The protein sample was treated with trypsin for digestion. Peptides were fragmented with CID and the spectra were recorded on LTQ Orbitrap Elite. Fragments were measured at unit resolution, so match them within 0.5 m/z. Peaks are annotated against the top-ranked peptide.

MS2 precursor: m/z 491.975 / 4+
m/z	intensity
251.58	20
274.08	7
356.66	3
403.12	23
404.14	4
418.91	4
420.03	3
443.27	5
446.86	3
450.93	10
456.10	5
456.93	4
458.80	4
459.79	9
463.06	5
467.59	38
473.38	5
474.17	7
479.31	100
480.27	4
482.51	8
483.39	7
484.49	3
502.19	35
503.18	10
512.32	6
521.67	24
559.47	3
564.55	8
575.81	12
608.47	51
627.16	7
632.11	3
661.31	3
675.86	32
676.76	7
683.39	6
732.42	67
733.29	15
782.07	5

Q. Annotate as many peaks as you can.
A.
- y4(2+), 251.58
- y2, 274.08
- y3, 403.12
- y3+i, 404.14
- b11(3+), 450.93
- p-98(4+), 467.59
- y4, 502.19
- y4+i, 503.18
- b13(3+), 521.67
- y14-98(3+), 575.81
- y14(3+), 608.47
- b11(2+), 675.86
- b12-98(2+), 683.39
- b12(2+), 732.42

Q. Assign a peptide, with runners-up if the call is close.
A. AAFS[+79.9663]KDES[+79.9663]KEPIVEVR, 0.99

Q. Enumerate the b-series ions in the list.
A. b11, b12 and b13.

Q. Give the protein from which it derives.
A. Neural cell adhesion molecule 1 (Ncam1, P13595), residues 767 to 782.

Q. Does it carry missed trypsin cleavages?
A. 2: after K5 and K9.

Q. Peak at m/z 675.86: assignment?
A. The m/z 675.86 peak is b11(2+), meaning the first 11 residues (AAFSKDESKEP), charge 2+.